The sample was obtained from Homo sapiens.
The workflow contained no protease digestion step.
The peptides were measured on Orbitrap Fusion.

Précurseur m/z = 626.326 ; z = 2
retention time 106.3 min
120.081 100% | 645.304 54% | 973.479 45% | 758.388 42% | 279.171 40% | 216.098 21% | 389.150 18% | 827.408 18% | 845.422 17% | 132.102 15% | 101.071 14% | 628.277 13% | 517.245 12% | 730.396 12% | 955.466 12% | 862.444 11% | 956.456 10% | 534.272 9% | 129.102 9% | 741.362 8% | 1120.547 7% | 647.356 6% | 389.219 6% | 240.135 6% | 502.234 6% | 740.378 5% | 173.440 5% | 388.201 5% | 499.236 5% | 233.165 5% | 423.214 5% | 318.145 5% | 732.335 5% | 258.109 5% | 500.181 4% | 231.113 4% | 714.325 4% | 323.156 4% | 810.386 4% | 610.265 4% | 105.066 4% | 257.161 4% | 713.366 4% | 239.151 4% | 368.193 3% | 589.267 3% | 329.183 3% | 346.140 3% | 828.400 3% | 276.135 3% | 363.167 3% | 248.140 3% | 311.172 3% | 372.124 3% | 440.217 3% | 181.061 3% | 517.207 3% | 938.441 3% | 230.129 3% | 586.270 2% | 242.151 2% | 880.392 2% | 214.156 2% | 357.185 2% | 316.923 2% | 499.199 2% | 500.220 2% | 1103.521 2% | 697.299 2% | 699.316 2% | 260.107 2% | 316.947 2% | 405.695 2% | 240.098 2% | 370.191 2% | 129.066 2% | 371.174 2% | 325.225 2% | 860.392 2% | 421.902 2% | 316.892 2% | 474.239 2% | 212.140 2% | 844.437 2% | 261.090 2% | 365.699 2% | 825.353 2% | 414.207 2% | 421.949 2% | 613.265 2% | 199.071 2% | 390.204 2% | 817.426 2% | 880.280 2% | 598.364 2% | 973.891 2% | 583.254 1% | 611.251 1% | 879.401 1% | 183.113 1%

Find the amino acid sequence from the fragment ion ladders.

Precursor m/z 626.326 at 2+ works out to 1250.637 Da neutral mass.

b-ion ladder, read starting at the N-terminus, from a single proton (1.007):
b2 257.161: +256.154 = a gap that could be K + Q
b3 388.201: +131.040 = M
b4 517.245: +129.044 = E
b5 645.304: +128.059 = Q
b6 758.388: +113.084 = L/I
b7 845.422: +87.034 = S
b8 973.479: +128.057 = Q
b9 1120.547: +147.068 = F
End of the b ladder to MH+ - H2O: 113.09 = L/I

So far the sequence reads <256.154>MEQLSQFL, with masses in place of the unread parts. L stands for leucine or isoleucine, which have the same mass.

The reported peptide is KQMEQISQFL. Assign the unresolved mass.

256.154 Da is KQ, whose residues add up to 256.154.
Peptide mass: 1250.633 Da (calculated).

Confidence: 0.99
Peak identities: 101.071 = immonium Q, 120.081 = immonium F, 132.102 = y1, 214.156 = int. QI-CO, 216.098 = int. SQ, 239.151 = b2-H2O, 240.098 = int. EQ-H2O, 240.135 = b2-NH3, 242.151 = int. QI, 248.140 = int. QF-CO, 257.161 = b2, 258.109 = int. EQ, 260.107 = int. QM, 261.090 = int. ME, 276.135 = int. QF, 279.171 = y2, 311.172 = int. QIS-H2O, 323.156 = b5^2, 329.183 = int. QIS, 363.167 = int. SQF, 370.191 = b3-H2O, 371.174 = b3-NH3, 388.201 = b3, 389.150 = int. QME, 389.219 = y3-H2O, 390.204 = y3-NH3, 414.207 = b7-H2O^2, 423.214 = b7^2, 499.236 = b4-H2O, 500.220 = b4-NH3, 502.234 = int. MEQI, 517.207 = int. QMEQ, 517.245 = b4, 628.277 = b5-NH3, 645.304 = b5, 730.396 = a6, 740.378 = b6-H2O, 741.362 = b6-NH3, 758.388 = b6, 817.426 = a7, 827.408 = b7-H2O, 828.400 = b7-NH3, 845.422 = b7, 955.466 = b8-H2O, 956.456 = b8-NH3, 973.479 = b8, 1103.521 = b9-NH3, 1120.547 = b9